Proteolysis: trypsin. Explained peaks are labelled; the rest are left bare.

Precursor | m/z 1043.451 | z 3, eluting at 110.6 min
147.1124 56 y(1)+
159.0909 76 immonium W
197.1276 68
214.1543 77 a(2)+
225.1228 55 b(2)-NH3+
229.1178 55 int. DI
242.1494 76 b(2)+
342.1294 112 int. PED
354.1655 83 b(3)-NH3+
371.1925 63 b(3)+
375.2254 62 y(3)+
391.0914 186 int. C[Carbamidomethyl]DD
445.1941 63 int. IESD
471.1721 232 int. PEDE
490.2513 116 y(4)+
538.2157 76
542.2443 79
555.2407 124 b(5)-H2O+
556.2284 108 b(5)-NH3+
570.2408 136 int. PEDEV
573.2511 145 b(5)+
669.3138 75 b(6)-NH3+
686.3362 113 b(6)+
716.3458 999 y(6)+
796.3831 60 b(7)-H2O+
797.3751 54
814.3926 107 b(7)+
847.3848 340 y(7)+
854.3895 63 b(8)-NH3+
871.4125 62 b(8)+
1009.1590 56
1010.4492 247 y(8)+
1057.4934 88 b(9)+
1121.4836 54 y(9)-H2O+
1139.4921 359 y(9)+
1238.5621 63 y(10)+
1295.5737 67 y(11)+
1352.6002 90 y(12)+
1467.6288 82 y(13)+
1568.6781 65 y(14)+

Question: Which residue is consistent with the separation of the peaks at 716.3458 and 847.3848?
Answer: Spacing 131.0390 -> methionine (M), residue mass 131.0405.

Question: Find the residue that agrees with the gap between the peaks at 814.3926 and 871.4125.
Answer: The difference is 57.0199, which corresponds to glycine (G), residue mass 57.0215.

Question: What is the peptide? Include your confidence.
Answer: QIESDIQGWC[Carbamidomethyl]DDLTDGGVEYMPEDEVK
Assignment confidence: high, 99%

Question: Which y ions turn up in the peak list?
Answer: y1, y3, y4, y6, y7, y8, y9, y10, y11, y12, y13 and y14.

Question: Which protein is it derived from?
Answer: Protein TPLATE (TPLATE, F4J8D3), residues 1042 to 1068 (not unique: other genes encoding it, 1).